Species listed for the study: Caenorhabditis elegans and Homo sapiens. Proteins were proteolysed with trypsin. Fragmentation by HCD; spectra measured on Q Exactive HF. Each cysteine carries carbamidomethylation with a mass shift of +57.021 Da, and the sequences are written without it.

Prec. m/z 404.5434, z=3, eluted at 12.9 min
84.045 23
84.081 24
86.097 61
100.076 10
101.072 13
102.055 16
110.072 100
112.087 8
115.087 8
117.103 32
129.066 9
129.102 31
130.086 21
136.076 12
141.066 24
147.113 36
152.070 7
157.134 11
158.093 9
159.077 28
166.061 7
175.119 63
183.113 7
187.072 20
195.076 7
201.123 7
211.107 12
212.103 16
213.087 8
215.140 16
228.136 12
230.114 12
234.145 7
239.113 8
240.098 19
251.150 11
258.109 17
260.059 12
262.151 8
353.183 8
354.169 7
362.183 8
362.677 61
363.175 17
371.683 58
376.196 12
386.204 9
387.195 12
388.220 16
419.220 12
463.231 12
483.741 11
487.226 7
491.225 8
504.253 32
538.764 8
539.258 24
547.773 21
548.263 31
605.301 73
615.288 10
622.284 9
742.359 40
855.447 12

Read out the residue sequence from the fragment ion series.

The uncharged mass of the precursor at m/z 404.5434 (3+) is 1210.608 Da.

y ladder as read from the C-terminus, with water plus a proton (19.018) as the base:
y1 175.119: +156.101 = R
y2 262.151: +87.032 = S
y3 376.196: +114.045 = N
y4 504.253: +128.057 = Q
y5 605.301: +101.048 = T
y6 742.359: +137.058 = H
y7 855.447: +113.088 = L/I
Step from the last y ion to MH+: 356.17 = a stretch that the mass alone does not identify

Result: [356.17]LHTQNSR, incomplete where a mass is shown. Each L may be isoleucine.

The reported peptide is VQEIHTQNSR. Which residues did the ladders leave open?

356.17 Da is VQE, whose residues add up to 356.170.
Its calculated mass is 1210.605 Da, and the precursor gives 1210.608.

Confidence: 99%
Fragment matches: 175.119 (y1), 262.151 (y2), 376.196 (y3), 504.253 (y4), 605.301 (y5), 742.359 (y6), 371.683 (y6^2), 855.447 (y7), 228.136 (b2), 158.093 (y1-17), 487.226 (y4-17), 362.677 (y6-18^2), 363.175 (y6-17^2), 419.220 (y7-18^2), 483.741 (y8-18^2), 547.773 (y9-18^2), 548.263 (y9-17^2), 211.107 (b2-17), 212.103 (internal TQ-18), 230.114 (internal TQ), 239.113 (internal HT), 240.098 (internal QE-18), 251.150 (internal IH), 258.109 (internal QE), 84.045 (imm E-18), 86.097 (imm L/I), 101.072 (imm Q), 102.055 (imm E), 110.072 (imm H), 112.087 (imm R-17)